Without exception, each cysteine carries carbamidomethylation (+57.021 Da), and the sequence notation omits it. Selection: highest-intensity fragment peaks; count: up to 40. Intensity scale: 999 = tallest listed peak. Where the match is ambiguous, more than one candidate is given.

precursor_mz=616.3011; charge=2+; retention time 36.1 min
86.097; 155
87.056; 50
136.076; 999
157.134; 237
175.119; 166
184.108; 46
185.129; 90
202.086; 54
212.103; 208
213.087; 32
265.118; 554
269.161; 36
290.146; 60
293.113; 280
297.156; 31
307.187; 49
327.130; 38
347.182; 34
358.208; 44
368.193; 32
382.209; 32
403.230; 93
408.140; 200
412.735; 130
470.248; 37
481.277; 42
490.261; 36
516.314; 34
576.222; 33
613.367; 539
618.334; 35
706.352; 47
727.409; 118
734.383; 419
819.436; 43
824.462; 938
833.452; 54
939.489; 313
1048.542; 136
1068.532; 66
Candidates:
1) YEDPNPILDR (0.99)
Modifications: none; Precursor mass error: -0.3 ppm; Share of listed intensity explained: 78%; Bonds covered: 9 of 9; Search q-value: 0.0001; From protein: IMP dehydrogenase subunit (guaB, P73853); Location: 84-93; Species: Synechocystis sp.; Neutral mass: 1230.588 Da; Order taken from the database: none
Fragment assignments: {"86.097": "immonium L/I", "87.056": "immonium N", "136.076": "immonium Y", "175.119": "y1", "184.108": "int. PN-28", "212.103": "int. PN", "213.087": "int. DP", "265.118": "a2", "290.146": "y2", "293.113": "b2", "307.187": "y5^2", "327.130": "int. DPN", "403.230": "y3", "408.140": "b3", "412.735": "y7^2", "470.248": "y8^2", "516.314": "y4", "613.367": "y5", "727.409": "y6", "824.462": "y7", "939.489": "y8", "1068.532": "y9"}
Looks chimeric with: ALGGTVPFGQASK/2 at m/z 616.84, with b2 185.129, y5 490.261, y7 734.383, y8 833.452, y11 1048.542

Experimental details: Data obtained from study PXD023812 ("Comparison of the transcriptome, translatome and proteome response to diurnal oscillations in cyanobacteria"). Taxonomy: Synechocystis sp. PCC 6803 substr. GT-I. Cleavage enzyme: trypsin. Peptides were fragmented with HCD and the spectra were recorded on Q Exactive HF.